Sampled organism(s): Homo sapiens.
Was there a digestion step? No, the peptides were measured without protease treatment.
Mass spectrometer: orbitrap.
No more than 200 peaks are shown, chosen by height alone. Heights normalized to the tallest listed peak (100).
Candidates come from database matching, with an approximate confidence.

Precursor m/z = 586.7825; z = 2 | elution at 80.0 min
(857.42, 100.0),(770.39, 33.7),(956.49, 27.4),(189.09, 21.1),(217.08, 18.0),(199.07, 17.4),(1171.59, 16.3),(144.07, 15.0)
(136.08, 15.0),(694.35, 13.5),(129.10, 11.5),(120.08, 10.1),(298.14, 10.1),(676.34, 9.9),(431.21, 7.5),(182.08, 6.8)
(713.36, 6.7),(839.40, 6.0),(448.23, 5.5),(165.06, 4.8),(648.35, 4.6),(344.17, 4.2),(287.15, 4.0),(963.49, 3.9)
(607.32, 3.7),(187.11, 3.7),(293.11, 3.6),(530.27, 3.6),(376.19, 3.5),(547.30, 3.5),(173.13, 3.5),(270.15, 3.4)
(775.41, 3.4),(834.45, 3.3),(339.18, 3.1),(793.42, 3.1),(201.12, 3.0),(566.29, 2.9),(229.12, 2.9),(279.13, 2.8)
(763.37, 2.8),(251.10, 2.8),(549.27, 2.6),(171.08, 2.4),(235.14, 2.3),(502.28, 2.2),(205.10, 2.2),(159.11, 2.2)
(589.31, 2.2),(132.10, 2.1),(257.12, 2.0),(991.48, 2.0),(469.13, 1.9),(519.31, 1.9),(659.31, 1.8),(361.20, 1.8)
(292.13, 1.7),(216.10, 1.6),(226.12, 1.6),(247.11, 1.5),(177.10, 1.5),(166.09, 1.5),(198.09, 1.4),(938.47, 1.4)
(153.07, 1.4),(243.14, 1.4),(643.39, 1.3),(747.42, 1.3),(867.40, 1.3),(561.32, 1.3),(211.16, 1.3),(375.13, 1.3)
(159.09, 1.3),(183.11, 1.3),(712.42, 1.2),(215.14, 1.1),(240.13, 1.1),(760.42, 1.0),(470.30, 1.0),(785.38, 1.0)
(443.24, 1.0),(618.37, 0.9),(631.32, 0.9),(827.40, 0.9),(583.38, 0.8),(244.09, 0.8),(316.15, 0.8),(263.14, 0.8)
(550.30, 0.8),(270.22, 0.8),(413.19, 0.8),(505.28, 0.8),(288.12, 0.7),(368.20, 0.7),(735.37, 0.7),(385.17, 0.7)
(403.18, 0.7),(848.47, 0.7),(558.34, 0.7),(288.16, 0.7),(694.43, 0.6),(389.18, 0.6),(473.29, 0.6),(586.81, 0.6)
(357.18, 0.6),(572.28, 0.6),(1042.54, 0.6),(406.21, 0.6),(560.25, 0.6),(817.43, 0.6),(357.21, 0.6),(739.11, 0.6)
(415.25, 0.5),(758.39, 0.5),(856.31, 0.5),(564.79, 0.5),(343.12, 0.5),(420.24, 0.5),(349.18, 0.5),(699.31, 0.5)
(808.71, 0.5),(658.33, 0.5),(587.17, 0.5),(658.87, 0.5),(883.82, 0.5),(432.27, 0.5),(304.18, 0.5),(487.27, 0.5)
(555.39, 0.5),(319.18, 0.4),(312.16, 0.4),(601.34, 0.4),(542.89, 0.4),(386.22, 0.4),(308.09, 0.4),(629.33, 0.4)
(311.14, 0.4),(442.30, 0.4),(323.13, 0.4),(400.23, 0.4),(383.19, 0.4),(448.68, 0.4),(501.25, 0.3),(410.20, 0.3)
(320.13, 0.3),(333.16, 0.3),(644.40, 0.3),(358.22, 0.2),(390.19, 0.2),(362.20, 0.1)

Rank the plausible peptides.
DTVSGFRVEY (confidence 99%)

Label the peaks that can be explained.
y1 at 182.08, y3 at 410.20, y4 at 566.29, y5 at 713.36, y6 at 770.39, y7 at 857.42, y8 at 956.49, b2 at 217.08, b3 at 316.15, b4 at 403.18, b7 at 763.37, b9 at 991.48, y2-H2O at 293.11, y4-NH3 at 549.27, y7-H2O at 839.40, y8-H2O at 938.47, b2-H2O at 199.07, b3-H2O at 298.14, b4-H2O at 385.17, a2 at 189.09, a9 at 963.49, int VS-CO at 159.11, int TV-CO at 173.13, int GF-CO at 177.10, int TV-H2O at 183.11, int VS at 187.11, int TV at 201.12, int GF at 205.10, int VE at 229.12, int TVS-H2O at 270.15, int TVS at 288.16, int SGF at 292.13, int FR at 304.18, int GFR at 361.20, int SGFR at 448.23, F immonium at 120.08, Y immonium at 136.08, int GFR 13C at 362.20

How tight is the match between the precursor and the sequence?
The theoretical value, m/z 586.7828, yields a relative error of -0.4 ppm.

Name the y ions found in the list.
y1, y3, y4, y5, y6, y7 and y8.

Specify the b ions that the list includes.
b2, b3, b4, b7 and b9.